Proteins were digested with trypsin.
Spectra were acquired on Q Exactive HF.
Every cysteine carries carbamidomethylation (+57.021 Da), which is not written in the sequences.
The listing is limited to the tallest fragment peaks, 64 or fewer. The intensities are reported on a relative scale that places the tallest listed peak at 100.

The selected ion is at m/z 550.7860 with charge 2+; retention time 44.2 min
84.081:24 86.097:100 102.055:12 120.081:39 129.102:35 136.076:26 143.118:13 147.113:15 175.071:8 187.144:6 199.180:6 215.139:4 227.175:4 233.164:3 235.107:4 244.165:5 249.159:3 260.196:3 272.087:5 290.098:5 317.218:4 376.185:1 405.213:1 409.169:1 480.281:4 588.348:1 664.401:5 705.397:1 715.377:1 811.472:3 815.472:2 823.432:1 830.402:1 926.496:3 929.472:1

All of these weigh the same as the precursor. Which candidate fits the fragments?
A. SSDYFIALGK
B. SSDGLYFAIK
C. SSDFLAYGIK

The answer is C, SSDFLAYGIK.

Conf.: 99%
Ions assigned:
* 84.08 = immonium K-NH3
* 86.10 = immonium L/I
* 120.08 = immonium F
* 129.10 = y1-H2O
* 136.08 = immonium Y
* 147.11 = y1
* 175.07 = b2
* 235.11 = internal AY
* 260.20 = y2
* 272.09 = b3-H2O
* 290.10 = b3
* 317.22 = y3
* 376.19 = internal DFL
* 405.21 = internal LAYG
* 480.28 = y4
* 664.40 = y6
* 811.47 = y7
* 926.50 = y8